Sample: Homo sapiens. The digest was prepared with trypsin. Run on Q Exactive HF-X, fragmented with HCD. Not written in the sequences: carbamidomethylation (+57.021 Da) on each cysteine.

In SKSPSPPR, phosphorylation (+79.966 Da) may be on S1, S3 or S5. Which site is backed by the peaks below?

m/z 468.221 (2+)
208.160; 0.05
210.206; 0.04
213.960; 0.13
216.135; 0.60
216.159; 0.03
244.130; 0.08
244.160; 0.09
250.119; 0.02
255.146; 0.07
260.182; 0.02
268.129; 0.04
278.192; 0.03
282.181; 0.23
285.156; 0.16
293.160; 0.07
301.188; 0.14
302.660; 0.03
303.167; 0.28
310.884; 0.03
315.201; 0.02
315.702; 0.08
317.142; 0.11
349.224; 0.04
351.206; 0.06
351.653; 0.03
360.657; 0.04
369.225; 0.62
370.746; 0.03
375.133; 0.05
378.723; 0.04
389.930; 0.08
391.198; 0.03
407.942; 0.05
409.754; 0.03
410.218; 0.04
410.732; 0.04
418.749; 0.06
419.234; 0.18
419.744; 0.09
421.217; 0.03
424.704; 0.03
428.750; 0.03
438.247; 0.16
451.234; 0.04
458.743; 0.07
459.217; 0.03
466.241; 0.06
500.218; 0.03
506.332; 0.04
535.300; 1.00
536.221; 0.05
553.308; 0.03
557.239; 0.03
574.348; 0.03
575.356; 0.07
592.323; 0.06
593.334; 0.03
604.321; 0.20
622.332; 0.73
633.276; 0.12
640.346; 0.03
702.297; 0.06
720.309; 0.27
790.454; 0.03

S5 accounts for b3 at 303.167, y5 2+ at 317.142 and y5 at 633.276, which S3 cannot do. For b2 at 216.135, b3 at 303.167 and y6 at 720.309, S5 gives a match and placement on S1 gives none. The modification is placed on S5, which gives SKSPS[+79.9663]PPR.

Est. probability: 99%
Fragment ions:
m/z 535.300: y5-H3PO4
m/z 622.332: y6-H3PO4
m/z 369.225: y3
m/z 216.135: b2
m/z 303.167: b3
m/z 720.309: y6
m/z 419.234: parent-H3PO4 2+
m/z 438.247: y4-H3PO4
m/z 285.156: b3-H2O
m/z 633.276: y5
m/z 317.142: y5 2+
m/z 255.146: y2-NH3
m/z 702.297: y6-H2O
m/z 536.221: y4
m/z 360.657: y6 2+
m/z 351.653: y6-H2O 2+
m/z 459.217: parent-H2O 2+
m/z 424.704: y7 2+